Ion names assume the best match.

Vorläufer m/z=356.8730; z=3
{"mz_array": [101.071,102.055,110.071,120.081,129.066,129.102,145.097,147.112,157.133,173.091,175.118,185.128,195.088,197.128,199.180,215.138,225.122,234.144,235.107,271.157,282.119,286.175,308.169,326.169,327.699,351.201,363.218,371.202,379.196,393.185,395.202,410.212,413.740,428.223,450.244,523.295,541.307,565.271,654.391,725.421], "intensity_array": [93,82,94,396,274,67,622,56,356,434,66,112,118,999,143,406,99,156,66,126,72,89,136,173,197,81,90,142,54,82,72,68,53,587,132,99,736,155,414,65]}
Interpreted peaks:
ion	m/z
a1	102.055
H immonium	110.071
y1-H2O	129.102
int. TA-CO	145.097
y1	147.112
int. AI-CO	157.133
int. TA	173.091
int. AI	185.128
int. GH	195.088
a2	215.138
b2-H2O	225.122
y2	234.144
y5(2+)	271.157
int. GHS	282.119
int. ITA	286.175
int. IGH	308.169
b3-H2O	326.169
y6(2+)	327.699
y7(2+)	363.218
y3	371.202
int. IGHS	395.202
y4-H2O	410.212
y8(2+)	413.740
y4	428.223
y5-H2O	523.295
y5	541.307
y6	654.391
y7	725.421
Peptide call: EITAIIGHSK
Assignment confidence: 0.99
Not ruled out: none in contention
Molecular formula: C47H81N13O15 | Monoisotopic mass: 1067.5975 Da | Precursor mass error: -0.3 ppm | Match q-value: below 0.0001 | Precursor neutral mass: 1067.597 Da

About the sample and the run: The material is from Marchantia polymorpha. Experimental condition: run type: fraction series; material: thallus with rhizoids; pooled conditions: Tak-1, Tak-2, Mpfer-1, Mpmri-1; extract: strong cation exchange fractionation; fraction: SCX fraction 8. Peptides were produced with trypsin as the protease. How were the spectra acquired? On Q Exactive Plus, using HCD.